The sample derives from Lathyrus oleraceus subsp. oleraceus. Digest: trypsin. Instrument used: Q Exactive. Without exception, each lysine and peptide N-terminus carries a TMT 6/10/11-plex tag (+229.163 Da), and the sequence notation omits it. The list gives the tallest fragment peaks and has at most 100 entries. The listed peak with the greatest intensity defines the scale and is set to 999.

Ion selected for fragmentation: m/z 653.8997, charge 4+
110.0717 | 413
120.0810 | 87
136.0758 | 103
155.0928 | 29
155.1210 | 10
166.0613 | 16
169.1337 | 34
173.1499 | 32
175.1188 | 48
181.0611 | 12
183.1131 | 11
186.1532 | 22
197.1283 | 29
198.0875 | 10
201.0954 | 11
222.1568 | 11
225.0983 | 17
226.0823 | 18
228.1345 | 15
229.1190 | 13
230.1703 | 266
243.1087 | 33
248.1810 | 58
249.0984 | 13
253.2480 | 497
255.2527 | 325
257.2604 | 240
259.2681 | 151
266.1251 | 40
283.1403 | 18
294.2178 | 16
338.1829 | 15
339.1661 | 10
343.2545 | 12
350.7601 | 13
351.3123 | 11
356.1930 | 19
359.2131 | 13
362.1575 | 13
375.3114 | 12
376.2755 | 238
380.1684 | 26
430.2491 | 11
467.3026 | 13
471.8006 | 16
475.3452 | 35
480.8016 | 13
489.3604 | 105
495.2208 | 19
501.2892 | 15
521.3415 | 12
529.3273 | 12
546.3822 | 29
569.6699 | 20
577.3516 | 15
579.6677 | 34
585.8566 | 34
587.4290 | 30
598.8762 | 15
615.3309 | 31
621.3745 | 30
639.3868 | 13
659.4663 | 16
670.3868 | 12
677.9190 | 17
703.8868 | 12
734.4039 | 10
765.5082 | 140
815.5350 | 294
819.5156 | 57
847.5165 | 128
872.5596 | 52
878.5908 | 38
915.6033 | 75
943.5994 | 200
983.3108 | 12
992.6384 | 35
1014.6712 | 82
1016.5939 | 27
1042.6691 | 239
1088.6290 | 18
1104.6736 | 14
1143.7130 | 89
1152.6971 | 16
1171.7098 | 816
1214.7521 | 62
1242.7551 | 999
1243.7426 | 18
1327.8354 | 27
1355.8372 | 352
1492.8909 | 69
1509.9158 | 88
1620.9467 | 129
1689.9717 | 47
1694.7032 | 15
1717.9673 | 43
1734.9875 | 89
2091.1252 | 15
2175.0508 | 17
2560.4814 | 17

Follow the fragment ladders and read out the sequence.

The precursor appears at m/z 653.8997 with charge 4+; its neutral mass is 2611.570 Da.

Beginning at water plus a proton (19.018), read the y ions from the C-terminus:
y1 376.2755: +357.2577 = K(+229.16)
y2 489.3604: +113.0849 = L/I
y4 765.5082: +276.1478 = tentatively L/I + Y, order unknown
y5 878.5908: +113.0826 = L/I
y6 992.6384: +114.0476 = N
From the final y ion to the full peptide (MH+): 1619.94 = a gap (residues unknown)

b ions in order from the N-terminus, measured from a proton (1.007):
b1 587.4290: +586.4217 = K(+229.16) with the terminal +229.16
b3 815.5350: +228.1060 = tentatively D + L/I, or E + V, or M + P, order unknown
b4 872.5596: +57.0246 = G
b5 943.5994: +71.0398 = A
b6 1042.6691: +99.0697 = V
b7 1171.7098: +129.0407 = E
b8 1242.7551: +71.0453 = A
b9 1355.8372: +113.0821 = L/I
b10 1492.8909: +137.0537 = H
b11 1620.9467: +128.0558 = Q
b12 1734.9875: +114.0408 = N

The steps fix K(228.1060 Da)GAVEALHQNL(276.1478 Da)LK, where a mass stands for residues that they leave open. Leu and Ile weigh the same, so both are written L.

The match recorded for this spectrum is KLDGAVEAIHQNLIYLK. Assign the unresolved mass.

228.1060 = LD (calculated 228.111)
276.1478 = IY (calculated 276.147)
Its calculated mass is 2611.567 Da, and the precursor gives 2611.570.

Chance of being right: 99%
Interpreted peaks:
110.0717  H immonium
136.0758  Y immonium
228.1345  int. NL
229.1190  int. LD
230.1703  intact tag
243.1087  int. QN
266.1251  int. HQ
294.2178  b1^2+
350.7601  b2^2+
356.1930  int. QNL
376.2755  y1
380.1684  int. HQN
489.3604  y2
577.3516  b7-H2O^2+
587.4290  b1
765.5082  y4
815.5350  b3
872.5596  b4
878.5908  y5
915.6033  a5
943.5994  b5
992.6384  y6
1014.6712  a6
1042.6691  b6
1143.7130  a7
1171.7098  b7
1214.7521  a8
1242.7551  b8
1327.8354  a9
1355.8372  b9
1492.8909  b10
1620.9467  b11
1717.9673  b12-NH3
1734.9875  b12